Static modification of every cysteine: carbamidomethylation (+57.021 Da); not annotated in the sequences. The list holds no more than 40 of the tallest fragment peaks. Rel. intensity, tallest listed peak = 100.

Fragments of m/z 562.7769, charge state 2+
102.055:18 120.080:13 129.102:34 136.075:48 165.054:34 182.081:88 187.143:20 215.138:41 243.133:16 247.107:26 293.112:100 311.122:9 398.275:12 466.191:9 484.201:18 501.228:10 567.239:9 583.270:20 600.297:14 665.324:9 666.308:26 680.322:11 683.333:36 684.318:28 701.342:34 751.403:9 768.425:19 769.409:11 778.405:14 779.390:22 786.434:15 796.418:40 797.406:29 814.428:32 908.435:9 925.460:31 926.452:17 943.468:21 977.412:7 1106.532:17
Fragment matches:
y1 +Y 182.081
y2 +E 311.122
b4 501.228
b5 +V 600.297
b6 +T 701.342
b7 +L 814.428
b8 +E 943.468
y2-18 293.112
b4-17 484.201
b5-17 583.270
b6-18 683.333
b6-17 684.318
b7-18 796.418
b7-17 797.406
b8-18 925.460
b8-17 926.452
a7 786.434
int. TL-28 187.143
int. TL 215.138
int. LE 243.133
imm(E) 102.055
imm(Y) 136.075
Possible peptides: {"QDKEVTLEY": "secure, 99%"}
Chemical formula: C49H77N11O19 | Calculated mass: 1123.5397 Da | Mass error: -0.4 ppm | Bonds covered: 5 of 8 | Stretches of unproven order: Q1-E4

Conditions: The workflow contained no protease digestion step. Analysis was carried out on Orbitrap Fusion Lumos.